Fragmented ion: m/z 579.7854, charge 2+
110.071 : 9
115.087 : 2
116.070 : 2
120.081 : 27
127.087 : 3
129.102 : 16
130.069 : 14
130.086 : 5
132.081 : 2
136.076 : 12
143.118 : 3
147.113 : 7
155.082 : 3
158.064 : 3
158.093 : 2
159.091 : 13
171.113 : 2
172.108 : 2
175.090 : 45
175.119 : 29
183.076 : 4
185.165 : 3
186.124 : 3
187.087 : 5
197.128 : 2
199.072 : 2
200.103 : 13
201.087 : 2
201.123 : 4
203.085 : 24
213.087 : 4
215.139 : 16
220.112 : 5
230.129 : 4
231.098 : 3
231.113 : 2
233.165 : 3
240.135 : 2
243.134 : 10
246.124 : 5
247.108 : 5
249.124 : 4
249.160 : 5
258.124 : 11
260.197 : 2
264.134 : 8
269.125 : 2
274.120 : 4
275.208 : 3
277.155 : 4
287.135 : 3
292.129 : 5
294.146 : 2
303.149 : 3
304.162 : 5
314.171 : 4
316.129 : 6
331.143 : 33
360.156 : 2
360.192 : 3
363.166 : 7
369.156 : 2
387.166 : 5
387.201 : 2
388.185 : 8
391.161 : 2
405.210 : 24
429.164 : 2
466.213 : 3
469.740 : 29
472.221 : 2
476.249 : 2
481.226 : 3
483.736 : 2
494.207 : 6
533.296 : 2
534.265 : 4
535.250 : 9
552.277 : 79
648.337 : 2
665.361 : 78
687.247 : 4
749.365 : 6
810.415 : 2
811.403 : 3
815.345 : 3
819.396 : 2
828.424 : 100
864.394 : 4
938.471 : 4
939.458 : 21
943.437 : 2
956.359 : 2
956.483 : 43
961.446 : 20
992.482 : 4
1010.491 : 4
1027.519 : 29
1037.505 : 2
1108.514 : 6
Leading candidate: MAQYIFTER [99%]
Modified residues: none
Elemental formula: C52H79N13O15S
Monoisotopic mass: 1157.5539 Da
Error: +2.0 ppm
Explained intensity: 72%
Neutral mass: 1157.556 Da
Assigned peaks: [(120.081, "imm(F)"), (136.076, "imm(Y)"), (158.093, "y(1)-NH3"), (172.108, "internal-AQ-CO"), (175.090, "a(2)"), (175.119, "y(1)"), (200.103, "internal-AQ"), (203.085, "b(2)"), (213.087, "internal-TE-H2O"), (231.098, "internal-TE"), (231.113, "internal-FT-H2O"), (249.124, "internal-FT"), (249.160, "internal-YI-CO"), (264.134, "internal-QY-CO"), (277.155, "internal-YI"), (287.135, "y(2)-NH3"), (292.129, "internal-QY"), (303.149, "a(3)"), (304.162, "y(2)"), (331.143, "b(3)"), (363.166, "internal-AQY"), (387.201, "y(3)-H2O"), (388.185, "y(3)-NH3"), (405.210, "y(3)"), (466.213, "a(4)"), (469.740, "y(7)-H2O^2+"), (476.249, "internal-AQYI"), (494.207, "b(4)"), (534.265, "y(4)-H2O"), (535.250, "y(4)-NH3"), (552.277, "y(4)"), (648.337, "y(5)-NH3"), (665.361, "y(5)"), (810.415, "y(6)-H2O"), (811.403, "y(6)-NH3"), (828.424, "y(6)"), (938.471, "y(7)-H2O"), (939.458, "y(7)-NH3"), (956.483, "y(7)"), (1010.491, "y(8)-NH3"), (1027.519, "y(8)")]

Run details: Proteins were digested with trypsin. Acquisition details: instrument Orbitrap Exploris 480, fragmentation HCD.